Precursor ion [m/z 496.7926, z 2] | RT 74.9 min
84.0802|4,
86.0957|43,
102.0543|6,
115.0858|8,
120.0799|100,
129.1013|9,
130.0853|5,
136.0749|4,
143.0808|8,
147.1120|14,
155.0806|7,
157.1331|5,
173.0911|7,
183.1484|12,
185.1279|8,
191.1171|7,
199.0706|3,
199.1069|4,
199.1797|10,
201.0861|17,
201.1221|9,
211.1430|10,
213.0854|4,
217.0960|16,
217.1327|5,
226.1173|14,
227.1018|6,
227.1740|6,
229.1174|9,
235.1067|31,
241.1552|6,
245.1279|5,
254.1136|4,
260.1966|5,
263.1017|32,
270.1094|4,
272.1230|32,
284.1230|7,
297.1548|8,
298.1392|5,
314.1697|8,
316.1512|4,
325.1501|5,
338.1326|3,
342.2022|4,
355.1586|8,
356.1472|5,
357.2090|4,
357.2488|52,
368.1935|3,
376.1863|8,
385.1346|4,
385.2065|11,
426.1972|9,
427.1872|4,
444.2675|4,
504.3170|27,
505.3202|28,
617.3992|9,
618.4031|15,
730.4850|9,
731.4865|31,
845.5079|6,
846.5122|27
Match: FDLIFPIK, 85%; alternatively FDLIFPLK, 15%
Leucine and isoleucine cannot be told apart here.
Modified residues: none | Error: -3.6 ppm | Share of listed intensity explained: 54% | Neutral mass: 991.571 Da
Annotated peaks for the leading candidate: y_1 at 147.11, y_2 at 260.20, y_3 at 357.25, y_4 at 504.32, y_5 at 617.40, y_6 at 730.49, y_7 at 845.51, b_2 at 263.10, b_3 at 376.19, y_1-H2O at 129.10, y_1-NH3 at 130.09, a_2 at 235.11, PI-CO internal at 183.15, LI-CO internal at 199.18, DL-CO internal at 201.12, PI internal at 211.14, FP-CO internal at 217.13, LI internal at 227.17, DL internal at 229.12, FP internal at 245.13, DLI internal at 342.20, imm K-NH3 at 84.08, imm L/I at 86.10, imm F at 120.08

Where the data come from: Origin (species): Methanococcus maripaludis. The sample: material: Strep-Tactin affinity-purified protein complexes. Cleaved with trypsin. Which instrument? Orbitrap Fusion Lumos.